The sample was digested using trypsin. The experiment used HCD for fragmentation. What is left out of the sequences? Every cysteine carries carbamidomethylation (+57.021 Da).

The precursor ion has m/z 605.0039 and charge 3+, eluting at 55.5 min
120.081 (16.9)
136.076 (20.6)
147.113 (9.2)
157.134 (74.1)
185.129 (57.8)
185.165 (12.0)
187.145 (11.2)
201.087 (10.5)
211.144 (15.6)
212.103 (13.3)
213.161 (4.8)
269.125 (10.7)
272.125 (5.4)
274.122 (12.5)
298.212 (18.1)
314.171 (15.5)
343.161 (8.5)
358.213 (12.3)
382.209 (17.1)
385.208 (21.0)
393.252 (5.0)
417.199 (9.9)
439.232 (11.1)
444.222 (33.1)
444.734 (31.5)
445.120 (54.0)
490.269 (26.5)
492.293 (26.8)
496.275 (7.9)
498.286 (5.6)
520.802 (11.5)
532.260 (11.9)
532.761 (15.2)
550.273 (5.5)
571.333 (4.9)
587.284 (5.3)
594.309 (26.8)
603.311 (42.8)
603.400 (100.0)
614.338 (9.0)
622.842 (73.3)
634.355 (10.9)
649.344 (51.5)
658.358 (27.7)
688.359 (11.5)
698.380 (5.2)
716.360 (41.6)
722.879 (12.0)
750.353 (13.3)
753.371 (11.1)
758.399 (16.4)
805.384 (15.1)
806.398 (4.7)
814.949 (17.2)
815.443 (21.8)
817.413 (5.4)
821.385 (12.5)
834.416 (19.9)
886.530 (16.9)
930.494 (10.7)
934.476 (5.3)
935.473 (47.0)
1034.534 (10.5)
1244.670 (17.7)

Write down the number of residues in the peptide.
Residues: 19.

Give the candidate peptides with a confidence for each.
AILAEAPLVTGQPGPGHGK (99%)

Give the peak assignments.
y1: 147.113
y7: 649.344
y9: 834.416
y10: 935.473
y11: 1034.534
y13: 1244.670
y13++: 622.842
y14++: 658.358
y15++: 722.879
y16++: 758.399
y17++: 814.949
b2: 185.129
b3: 298.212
b5: 498.286
y13-NH3++: 614.338
a2: 157.134
internal GPG: 212.103
internal AEA: 272.125
internal LAE: 314.171
internal LAEA: 385.208

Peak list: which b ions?
b2, b3 and b5.